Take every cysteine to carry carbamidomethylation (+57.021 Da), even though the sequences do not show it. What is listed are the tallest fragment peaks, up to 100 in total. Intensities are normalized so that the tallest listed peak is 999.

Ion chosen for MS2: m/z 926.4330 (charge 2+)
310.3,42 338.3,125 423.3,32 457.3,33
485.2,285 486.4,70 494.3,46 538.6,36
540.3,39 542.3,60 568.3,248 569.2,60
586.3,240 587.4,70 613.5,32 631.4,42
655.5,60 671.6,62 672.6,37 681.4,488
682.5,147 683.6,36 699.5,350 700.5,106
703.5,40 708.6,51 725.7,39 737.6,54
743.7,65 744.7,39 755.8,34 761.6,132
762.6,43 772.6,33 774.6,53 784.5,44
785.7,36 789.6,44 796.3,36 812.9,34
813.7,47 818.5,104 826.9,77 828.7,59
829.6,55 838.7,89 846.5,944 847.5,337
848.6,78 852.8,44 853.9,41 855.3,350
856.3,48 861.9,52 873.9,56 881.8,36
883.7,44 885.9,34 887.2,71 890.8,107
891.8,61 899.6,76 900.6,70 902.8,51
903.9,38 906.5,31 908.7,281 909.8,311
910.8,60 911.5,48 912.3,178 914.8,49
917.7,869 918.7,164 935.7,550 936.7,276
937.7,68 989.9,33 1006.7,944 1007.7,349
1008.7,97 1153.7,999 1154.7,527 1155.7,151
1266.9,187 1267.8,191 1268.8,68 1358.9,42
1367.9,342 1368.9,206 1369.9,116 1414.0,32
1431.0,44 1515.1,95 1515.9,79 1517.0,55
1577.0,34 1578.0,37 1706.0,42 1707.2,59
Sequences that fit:
1) [+27.9949]-DGHFTLFAPTNEAFEK | 85%
2) something unlisted | 15%
Mass error: +2.1 ppm | Matched intensity: 70% | Bond coverage: 13 of 15 | From protein: Periostin (POSTN, Q15063) | Protein positions: 266-281 | Organism: Homo sapiens | Precursor neutral mass: 1850.851 Da
Peak identities: a3 = 310.3, b3 = 338.3, y3 = 423.3, a4 = 457.3, b4 = 485.2, b4 isotope = 486.4, y4 = 494.3, b5-H2O = 568.3, b5-H2O isotope = 569.2, b5 = 586.3, b5 isotope = 587.4, b6-H2O = 681.4, b6-H2O isotope = 682.5, b6 = 699.5, b6 isotope = 700.5, y6 = 737.6, a7 = 818.5, b7-H2O = 828.7, y7 = 838.7, b7 = 846.5, b7 isotope = 847.5, y15++ = 855.3, b8-H2O = 899.6, p-H2O++ = 917.7, y8 = 935.7, y8 isotope = 936.7, y9 = 1006.7, y9 isotope = 1007.7, y10 = 1153.7, y10 isotope = 1154.7, y11 = 1266.9, b12 = 1358.9, y12 = 1367.9, y12 isotope = 1368.9, y13 = 1515.1, y13 isotope = 1515.9, b14 = 1577.0, b14 isotope = 1578.0, b15 = 1706.0

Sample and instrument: Species: Homo sapiens. Sample conditions: material: carotid atherosclerotic plaque tissue; clinical group: carotid atherosclerosis; method: SDS-PAGE in-gel tryptic digest, label-free LC-MS/MS; fraction: gel band 7. The protease used was trypsin. Note that fragmentation was by CID. Expect fragment mass errors of up to 0.5 m/z.